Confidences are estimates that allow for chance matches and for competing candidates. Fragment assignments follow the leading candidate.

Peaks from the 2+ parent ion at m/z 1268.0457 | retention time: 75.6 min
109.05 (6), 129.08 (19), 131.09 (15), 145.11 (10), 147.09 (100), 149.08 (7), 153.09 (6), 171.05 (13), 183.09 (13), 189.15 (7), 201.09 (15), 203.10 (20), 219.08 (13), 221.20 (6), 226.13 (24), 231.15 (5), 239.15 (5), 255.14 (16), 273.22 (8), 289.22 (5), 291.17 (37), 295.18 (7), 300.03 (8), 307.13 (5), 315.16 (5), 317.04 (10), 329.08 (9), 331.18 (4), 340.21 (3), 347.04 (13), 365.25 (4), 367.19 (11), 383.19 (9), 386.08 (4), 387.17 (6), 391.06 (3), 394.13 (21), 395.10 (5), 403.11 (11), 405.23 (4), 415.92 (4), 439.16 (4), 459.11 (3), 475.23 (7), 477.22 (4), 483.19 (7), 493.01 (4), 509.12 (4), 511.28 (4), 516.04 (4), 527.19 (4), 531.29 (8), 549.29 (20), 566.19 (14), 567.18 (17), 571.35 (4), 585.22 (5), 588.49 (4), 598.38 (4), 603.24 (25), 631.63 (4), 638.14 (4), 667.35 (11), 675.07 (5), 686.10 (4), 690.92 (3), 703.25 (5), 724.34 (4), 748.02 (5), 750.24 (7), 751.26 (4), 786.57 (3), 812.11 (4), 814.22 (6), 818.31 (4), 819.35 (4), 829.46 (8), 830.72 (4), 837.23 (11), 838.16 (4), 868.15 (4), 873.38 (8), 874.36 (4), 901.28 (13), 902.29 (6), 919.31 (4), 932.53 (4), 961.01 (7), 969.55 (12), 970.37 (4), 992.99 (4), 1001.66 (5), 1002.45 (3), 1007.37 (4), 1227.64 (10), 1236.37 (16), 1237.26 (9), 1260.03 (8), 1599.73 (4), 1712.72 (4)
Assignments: y1 +K = 147.09, y2 +C(cam) = 307.13, y3 +S = 394.13, y4 +D = 509.12, y5 +G = 566.19, y6 +T = 667.35, y7 +M(ox) = 814.22, y8 +S = 901.28, b2 +TS = 189.15, b4 +ES = 405.23, b8 = 873.38, b11 +FTD = 1236.37, y1-H2O = 129.08, b2-H2O = 171.05, b3-H2O = 300.03, b4-H2O = 387.17, a6 = 603.24, y3 13C = 395.10, b8 13C = 874.36, y8 13C = 902.29, b11 13C = 1237.26
Interpretation: TSESEPKNFTDDLGLSM(ox)TGDSC(cam)K (prob. 0.99)
Modifications: oxidation on M17 and carbamidomethylation on C22; Chemical formula: C102H163N27O44S2; Precursor error: -0.8 ppm; Share of listed intensity explained: 35%; Bonds covered: 12 of 22; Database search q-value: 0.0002; Observed mass: 2534.077 Da; Order taken from the database: T1-S2, E3-S4, E5-N8, F9-D11, D12-L15

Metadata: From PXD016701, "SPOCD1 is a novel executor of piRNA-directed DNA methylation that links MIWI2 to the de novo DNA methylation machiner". Derived from Mus musculus. The study asks how the piRNA-guided protein MIWI2 directs de novo DNA methylation of young transposable elements in male foetal germ cells. Anti-HA affinity purifications from foetal testes of mice carrying HA-tagged SPOCD1 were compared with the same purification from wild-type testes to find SPOCD1-associated proteins, with lysates treated with benzonase. Conditions of this sample: material: foetal testis; time: embryonic day 16.5; genotype: wild type; treatment: benzonase; extract: anti-HA immunoprecipitation. Peptides were produced with trypsin as the protease. The instrument was Orbitrap Fusion Lumos, and the fragmentation method was HCD. Low-resolution MS/MS; allow 0.5 m/z on fragment masses.